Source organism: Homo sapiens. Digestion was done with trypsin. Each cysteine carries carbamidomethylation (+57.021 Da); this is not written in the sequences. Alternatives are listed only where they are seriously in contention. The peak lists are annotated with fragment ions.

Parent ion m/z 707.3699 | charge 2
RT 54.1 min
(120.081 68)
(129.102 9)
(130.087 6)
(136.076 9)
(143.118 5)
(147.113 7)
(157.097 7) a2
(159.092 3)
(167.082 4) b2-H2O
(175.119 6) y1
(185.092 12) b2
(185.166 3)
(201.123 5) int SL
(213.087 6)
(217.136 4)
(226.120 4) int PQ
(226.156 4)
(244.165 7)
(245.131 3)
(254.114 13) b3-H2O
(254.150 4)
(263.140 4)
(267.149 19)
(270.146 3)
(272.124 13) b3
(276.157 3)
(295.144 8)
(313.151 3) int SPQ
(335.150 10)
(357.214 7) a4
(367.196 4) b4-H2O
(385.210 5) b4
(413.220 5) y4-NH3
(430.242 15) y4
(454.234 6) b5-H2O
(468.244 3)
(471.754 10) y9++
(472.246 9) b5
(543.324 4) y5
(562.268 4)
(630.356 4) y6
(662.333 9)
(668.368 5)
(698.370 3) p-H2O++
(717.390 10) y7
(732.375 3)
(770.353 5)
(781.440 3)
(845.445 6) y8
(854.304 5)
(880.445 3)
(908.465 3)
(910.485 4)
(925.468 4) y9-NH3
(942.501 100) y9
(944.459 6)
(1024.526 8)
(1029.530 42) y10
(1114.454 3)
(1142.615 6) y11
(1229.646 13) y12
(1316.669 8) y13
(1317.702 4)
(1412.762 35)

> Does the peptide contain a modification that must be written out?
No, there is none to report.

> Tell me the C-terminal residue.
Arginine, R.

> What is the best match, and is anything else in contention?
PSSLSPQSSLPASR
How sure: almost certain
Other candidates: nothing close

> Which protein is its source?
PDZ and LIM domain protein 2 (PDLIM2, Q96JY6), residues 262 to 275.